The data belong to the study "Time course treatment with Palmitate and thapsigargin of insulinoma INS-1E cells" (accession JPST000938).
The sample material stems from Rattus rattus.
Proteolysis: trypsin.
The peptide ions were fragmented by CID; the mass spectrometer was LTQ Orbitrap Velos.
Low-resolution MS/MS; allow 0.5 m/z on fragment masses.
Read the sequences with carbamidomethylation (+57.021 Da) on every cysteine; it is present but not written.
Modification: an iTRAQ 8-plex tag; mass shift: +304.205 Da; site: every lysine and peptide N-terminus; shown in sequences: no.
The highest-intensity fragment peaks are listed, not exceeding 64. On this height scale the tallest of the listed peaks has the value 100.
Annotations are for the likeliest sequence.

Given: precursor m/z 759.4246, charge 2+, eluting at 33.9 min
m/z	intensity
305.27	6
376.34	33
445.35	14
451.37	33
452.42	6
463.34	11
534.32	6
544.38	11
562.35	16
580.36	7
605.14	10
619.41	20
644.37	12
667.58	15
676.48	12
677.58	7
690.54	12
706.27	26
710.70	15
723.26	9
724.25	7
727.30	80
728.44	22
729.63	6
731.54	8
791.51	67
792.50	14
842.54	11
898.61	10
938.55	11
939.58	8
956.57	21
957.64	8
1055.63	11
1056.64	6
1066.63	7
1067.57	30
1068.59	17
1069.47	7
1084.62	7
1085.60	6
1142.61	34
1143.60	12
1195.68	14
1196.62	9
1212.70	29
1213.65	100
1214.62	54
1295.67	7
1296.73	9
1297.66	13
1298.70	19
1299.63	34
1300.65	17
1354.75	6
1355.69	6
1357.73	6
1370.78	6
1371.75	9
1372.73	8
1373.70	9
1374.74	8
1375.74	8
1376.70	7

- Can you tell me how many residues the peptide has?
  A total of 8 residues.

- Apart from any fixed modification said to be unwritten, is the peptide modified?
  No, none.

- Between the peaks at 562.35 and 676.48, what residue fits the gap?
  The match is asparagine (N): gap 114.13, residue mass 114.04.

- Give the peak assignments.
  - 727.30: y3
- 791.51: b5
- 1142.61: y7
- 376.34: b1
- 451.37: y1
- 1067.57: b7
- 728.44: y3 isotope
- 956.57: y5
- 1068.59: b7 isotope
- 562.35: b3
- 792.50: b5 isotope
- 445.35: b2-H2O
- 676.48: b4
- 1143.60: y7 isotope
- 544.38: b3-H2O
- 463.34: b2
- 938.55: b6
- 1055.63: y6
- 842.54: y4
- 957.64: y5 isotope
- 580.36: y2
- 452.42: y1 isotope
- 1056.64: y6 isotope
- 534.32: a3

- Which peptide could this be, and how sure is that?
  ASVNDFEK
Match probability: 99%